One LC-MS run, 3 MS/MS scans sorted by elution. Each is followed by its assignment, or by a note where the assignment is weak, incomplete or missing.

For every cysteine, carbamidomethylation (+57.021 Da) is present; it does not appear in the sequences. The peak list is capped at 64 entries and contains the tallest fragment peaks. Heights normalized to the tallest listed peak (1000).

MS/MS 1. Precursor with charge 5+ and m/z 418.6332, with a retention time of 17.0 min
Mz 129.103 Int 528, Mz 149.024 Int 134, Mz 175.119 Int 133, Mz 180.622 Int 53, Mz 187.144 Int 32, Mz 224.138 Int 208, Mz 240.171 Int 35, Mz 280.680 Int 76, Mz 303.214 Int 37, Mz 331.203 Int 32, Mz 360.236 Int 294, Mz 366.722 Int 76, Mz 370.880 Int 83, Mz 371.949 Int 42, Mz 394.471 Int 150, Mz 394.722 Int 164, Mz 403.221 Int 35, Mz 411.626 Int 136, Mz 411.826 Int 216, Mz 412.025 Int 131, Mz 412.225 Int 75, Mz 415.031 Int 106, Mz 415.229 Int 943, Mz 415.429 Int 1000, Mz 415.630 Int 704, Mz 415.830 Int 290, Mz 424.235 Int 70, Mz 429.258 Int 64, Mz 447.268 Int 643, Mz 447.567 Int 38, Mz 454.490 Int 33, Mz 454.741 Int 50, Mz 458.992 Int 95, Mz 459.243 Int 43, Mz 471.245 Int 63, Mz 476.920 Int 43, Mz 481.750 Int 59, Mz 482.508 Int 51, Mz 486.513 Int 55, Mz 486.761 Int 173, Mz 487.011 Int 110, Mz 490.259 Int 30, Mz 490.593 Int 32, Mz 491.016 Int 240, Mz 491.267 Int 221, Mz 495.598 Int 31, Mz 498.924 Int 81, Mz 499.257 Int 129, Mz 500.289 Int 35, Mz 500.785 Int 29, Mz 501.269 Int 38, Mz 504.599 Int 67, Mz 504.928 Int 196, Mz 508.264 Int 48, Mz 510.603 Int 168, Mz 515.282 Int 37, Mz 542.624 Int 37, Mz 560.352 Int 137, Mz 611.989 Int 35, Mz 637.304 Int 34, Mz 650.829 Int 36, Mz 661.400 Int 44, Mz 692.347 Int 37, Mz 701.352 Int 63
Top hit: KKEEERKAKDDATLSGKR (confidence 99%)
Mass error: +0.4 ppm
Source protein: 28 kDa heat- and acid-stable phosphoprotein (PDAP1, Q13442)
Peak assignments:
Mz 129.103 Int 528 "b(2)²⁺", Mz 149.024 Int 134 "none", Mz 175.119 Int 133 "y(1)", Mz 180.622 Int 53 "y(3)²⁺", Mz 187.144 Int 32 "none", Mz 224.138 Int 208 "y(4)²⁺", Mz 240.171 Int 35 "b(2)-NH3", Mz 280.680 Int 76 "y(5)²⁺", Mz 303.214 Int 37 "y(2)", Mz 331.203 Int 32 "y(6)²⁺", Mz 360.236 Int 294 "y(3)", Mz 366.722 Int 76 "y(7)²⁺", Mz 370.880 Int 83 "none", Mz 371.949 Int 42 "none", Mz 394.471 Int 150 "none", Mz 394.722 Int 164 "none", Mz 403.221 Int 35 "none", Mz 411.626 Int 136 "none", Mz 411.826 Int 216 "none", Mz 412.025 Int 131 "none", Mz 412.225 Int 75 "none", Mz 415.031 Int 106 "p-H2O⁵⁺", Mz 415.229 Int 943 "p-NH3⁵⁺", Mz 415.429 Int 1000 "p-NH3⁵⁺ M+1", Mz 415.630 Int 704 "p-NH3⁵⁺ M+2", Mz 415.830 Int 290 "p-NH3⁵⁺ M+3", Mz 424.235 Int 70 "y(8)²⁺", Mz 429.258 Int 64 "y(4)-H2O", Mz 447.268 Int 643 "y(4)", Mz 447.567 Int 38 "none", Mz 454.490 Int 33 "none", Mz 454.741 Int 50 "none", Mz 458.992 Int 95 "none", Mz 459.243 Int 43 "none", Mz 471.245 Int 63 "none", Mz 476.920 Int 43 "b(12)³⁺", Mz 481.750 Int 59 "y(9)²⁺", Mz 482.508 Int 51 "none", Mz 486.513 Int 55 "none", Mz 486.761 Int 173 "none", Mz 487.011 Int 110 "none", Mz 490.259 Int 30 "none", Mz 490.593 Int 32 "none", Mz 491.016 Int 240 "none", Mz 491.267 Int 221 "none", Mz 495.598 Int 31 "none", Mz 498.924 Int 81 "none", Mz 499.257 Int 129 "none", Mz 500.289 Int 35 "none", Mz 500.785 Int 29 "none", Mz 501.269 Int 38 "none", Mz 504.599 Int 67 "none", Mz 504.928 Int 196 "none", Mz 508.264 Int 48 "none", Mz 510.603 Int 168 "b(13)³⁺", Mz 515.282 Int 37 "b(4)", Mz 542.624 Int 37 "none", Mz 560.352 Int 137 "y(5)", Mz 611.989 Int 35 "none", Mz 637.304 Int 34 "none", Mz 650.829 Int 36 "none", Mz 661.400 Int 44 "y(6)", Mz 692.347 Int 37 "none", Mz 701.352 Int 63 "none"

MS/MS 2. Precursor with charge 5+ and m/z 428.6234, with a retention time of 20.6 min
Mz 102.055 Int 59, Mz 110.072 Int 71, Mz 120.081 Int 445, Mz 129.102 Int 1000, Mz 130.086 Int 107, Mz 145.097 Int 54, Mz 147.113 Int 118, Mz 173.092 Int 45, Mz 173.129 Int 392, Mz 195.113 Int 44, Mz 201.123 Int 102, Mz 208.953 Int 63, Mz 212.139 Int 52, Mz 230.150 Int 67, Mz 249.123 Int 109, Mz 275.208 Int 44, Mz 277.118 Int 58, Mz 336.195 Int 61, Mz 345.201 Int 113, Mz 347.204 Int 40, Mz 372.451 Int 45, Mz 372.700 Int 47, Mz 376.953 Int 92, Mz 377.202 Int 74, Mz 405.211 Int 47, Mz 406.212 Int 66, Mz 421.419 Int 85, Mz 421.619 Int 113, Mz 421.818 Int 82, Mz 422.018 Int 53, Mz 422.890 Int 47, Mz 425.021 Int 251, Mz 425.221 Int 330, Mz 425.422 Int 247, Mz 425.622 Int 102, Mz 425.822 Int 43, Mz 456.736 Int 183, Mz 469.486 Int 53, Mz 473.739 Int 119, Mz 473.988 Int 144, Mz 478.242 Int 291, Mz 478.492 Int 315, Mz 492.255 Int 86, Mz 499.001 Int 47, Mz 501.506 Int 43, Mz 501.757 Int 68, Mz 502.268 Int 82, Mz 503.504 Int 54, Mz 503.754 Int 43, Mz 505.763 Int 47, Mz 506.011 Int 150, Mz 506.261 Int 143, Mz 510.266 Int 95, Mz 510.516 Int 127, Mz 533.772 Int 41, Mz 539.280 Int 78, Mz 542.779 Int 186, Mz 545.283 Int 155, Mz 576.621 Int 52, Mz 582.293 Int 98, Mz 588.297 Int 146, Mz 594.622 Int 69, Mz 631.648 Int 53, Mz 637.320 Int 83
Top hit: TKFEECRKEIEEREKK (confidence 90%)
Mass error: +0.8 ppm
Source protein: Ran-specific GTPase-activating protein (RANBP1, P43487)
Peak assignments:
Mz 102.055 Int 59 "Imm-E", Mz 110.072 Int 71 "none", Mz 120.081 Int 445 "Imm-F", Mz 129.102 Int 1000 "y(1)-H2O", Mz 130.086 Int 107 "y(1)-NH3", Mz 145.097 Int 54 "none", Mz 147.113 Int 118 "y(1)", Mz 173.092 Int 45 "none", Mz 173.129 Int 392 "none", Mz 195.113 Int 44 "none", Mz 201.123 Int 102 "none", Mz 208.953 Int 63 "none", Mz 212.139 Int 52 "b(2)-H2O", Mz 230.150 Int 67 "b(2)", Mz 249.123 Int 109 "none", Mz 275.208 Int 44 "y(2)", Mz 277.118 Int 58 "none", Mz 336.195 Int 61 "y(5)-H2O²⁺", Mz 345.201 Int 113 "y(5)²⁺", Mz 347.204 Int 40 "none", Mz 372.451 Int 45 "none", Mz 372.700 Int 47 "none", Mz 376.953 Int 92 "none", Mz 377.202 Int 74 "none", Mz 405.211 Int 47 "internal KFE", Mz 406.212 Int 66 "none", Mz 421.419 Int 85 "none", Mz 421.619 Int 113 "none", Mz 421.818 Int 82 "none", Mz 422.018 Int 53 "none", Mz 422.890 Int 47 "none", Mz 425.021 Int 251 "p-H2O⁵⁺", Mz 425.221 Int 330 "p-NH3⁵⁺", Mz 425.422 Int 247 "p-NH3⁵⁺ M+1", Mz 425.622 Int 102 "p-NH3⁵⁺ M+2", Mz 425.822 Int 43 "p-NH3⁵⁺ M+3", Mz 456.736 Int 183 "none", Mz 469.486 Int 53 "none", Mz 473.739 Int 119 "none", Mz 473.988 Int 144 "none", Mz 478.242 Int 291 "none", Mz 478.492 Int 315 "none", Mz 492.255 Int 86 "none", Mz 499.001 Int 47 "none", Mz 501.506 Int 43 "none", Mz 501.757 Int 68 "none", Mz 502.268 Int 82 "y(11)³⁺", Mz 503.504 Int 54 "none", Mz 503.754 Int 43 "none", Mz 505.763 Int 47 "none", Mz 506.011 Int 150 "none", Mz 506.261 Int 143 "b(4)", Mz 510.266 Int 95 "none", Mz 510.516 Int 127 "none", Mz 533.772 Int 41 "none", Mz 539.280 Int 78 "none", Mz 542.779 Int 186 "none", Mz 545.283 Int 155 "y(12)³⁺", Mz 576.621 Int 52 "none", Mz 582.293 Int 98 "none", Mz 588.297 Int 146 "y(13)³⁺", Mz 594.622 Int 69 "none", Mz 631.648 Int 53 "none", Mz 637.320 Int 83 "y(14)³⁺"

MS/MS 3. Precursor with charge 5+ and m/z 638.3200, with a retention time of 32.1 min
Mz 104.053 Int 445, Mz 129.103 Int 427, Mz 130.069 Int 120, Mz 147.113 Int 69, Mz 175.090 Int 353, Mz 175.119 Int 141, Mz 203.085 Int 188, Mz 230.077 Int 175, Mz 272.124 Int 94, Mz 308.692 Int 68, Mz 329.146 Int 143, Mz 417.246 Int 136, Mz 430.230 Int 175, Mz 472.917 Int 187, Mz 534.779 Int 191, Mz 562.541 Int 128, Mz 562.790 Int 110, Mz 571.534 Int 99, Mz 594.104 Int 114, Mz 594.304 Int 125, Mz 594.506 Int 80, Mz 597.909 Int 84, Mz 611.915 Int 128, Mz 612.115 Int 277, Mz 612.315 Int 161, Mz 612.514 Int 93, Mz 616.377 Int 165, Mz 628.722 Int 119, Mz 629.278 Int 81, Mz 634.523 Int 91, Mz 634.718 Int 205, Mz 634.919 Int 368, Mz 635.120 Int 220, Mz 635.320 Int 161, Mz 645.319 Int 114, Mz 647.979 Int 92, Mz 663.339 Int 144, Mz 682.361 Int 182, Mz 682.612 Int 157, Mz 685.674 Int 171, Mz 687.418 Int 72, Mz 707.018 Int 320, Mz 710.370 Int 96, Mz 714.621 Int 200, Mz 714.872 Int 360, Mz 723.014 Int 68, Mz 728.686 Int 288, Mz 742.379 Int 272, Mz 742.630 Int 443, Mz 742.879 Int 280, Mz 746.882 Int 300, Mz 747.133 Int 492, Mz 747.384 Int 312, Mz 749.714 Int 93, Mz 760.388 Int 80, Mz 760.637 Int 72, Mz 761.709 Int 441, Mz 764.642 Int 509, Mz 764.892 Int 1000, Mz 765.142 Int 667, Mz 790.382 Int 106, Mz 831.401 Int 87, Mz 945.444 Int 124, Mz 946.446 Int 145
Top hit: MAEEKLTHKMEAN[Deamidated]KENREAQMAAKLER (confidence 35%); MAEEKLTHKMEANKEN[Deamidated]REAQMAAKLER (confidence 30%); MAEEKLTHKMEANKENREAQ[Deamidated]MAAKLER (confidence 25%)
Localization is not certain.
Source protein: Stathmin (STMN1, P16949)
Peak assignments (top candidate):
Mz 104.053 Int 445 "Imm-M", Mz 129.103 Int 427 "none", Mz 130.069 Int 120 "none", Mz 147.113 Int 69 "none", Mz 175.090 Int 353 "a(2)", Mz 175.119 Int 141 "y(1)", Mz 203.085 Int 188 "b(2)", Mz 230.077 Int 175 "none", Mz 272.124 Int 94 "none", Mz 308.692 Int 68 "y(5)²⁺", Mz 329.146 Int 143 "internal EAQ", Mz 417.246 Int 136 "y(3)", Mz 430.230 Int 175 "none", Mz 472.917 Int 187 "y(12)³⁺", Mz 534.779 Int 191 "b(9)²⁺", Mz 562.541 Int 128 "none", Mz 562.790 Int 110 "none", Mz 571.534 Int 99 "none", Mz 594.104 Int 114 "none", Mz 594.304 Int 125 "none", Mz 594.506 Int 80 "none", Mz 597.909 Int 84 "none", Mz 611.915 Int 128 "none", Mz 612.115 Int 277 "y(26)⁵⁺", Mz 612.315 Int 161 "y(26)⁵⁺ M+1", Mz 612.514 Int 93 "y(26)⁵⁺ M+2", Mz 616.377 Int 165 "y(5)", Mz 628.722 Int 119 "none", Mz 629.278 Int 81 "none", Mz 634.523 Int 91 "none", Mz 634.718 Int 205 "p-H2O⁵⁺", Mz 634.919 Int 368 "p-NH3⁵⁺", Mz 635.120 Int 220 "p-NH3⁵⁺ M+1", Mz 635.320 Int 161 "p-NH3⁵⁺ M+2", Mz 645.319 Int 114 "none", Mz 647.979 Int 92 "none", Mz 663.339 Int 144 "none", Mz 682.361 Int 182 "none", Mz 682.612 Int 157 "none", Mz 685.674 Int 171 "none", Mz 687.418 Int 72 "y(6)", Mz 707.018 Int 320 "none", Mz 710.370 Int 96 "none", Mz 714.621 Int 200 "none", Mz 714.872 Int 360 "none", Mz 723.014 Int 68 "none", Mz 728.686 Int 288 "none", Mz 742.379 Int 272 "none", Mz 742.630 Int 443 "none", Mz 742.879 Int 280 "none", Mz 746.882 Int 300 "none", Mz 747.133 Int 492 "none", Mz 747.384 Int 312 "none", Mz 749.714 Int 93 "none", Mz 760.388 Int 80 "none", Mz 760.637 Int 72 "none", Mz 761.709 Int 441 "none", Mz 764.642 Int 509 "none", Mz 764.892 Int 1000 "none", Mz 765.142 Int 667 "none", Mz 790.382 Int 106 "none", Mz 831.401 Int 87 "none", Mz 945.444 Int 124 "none", Mz 946.446 Int 145 "none"

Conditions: In terms of species, the sample is from Homo sapiens. Recorded for this sample: strain: K562; material: cytoplasmic fraction; extract: total protein; method: nanoLC-MS/MS Q Exactive Plus, data-dependent; fraction: unfractionated. The proteins were cleaved with trypsin. The spectra were recorded with HCD fragmentation.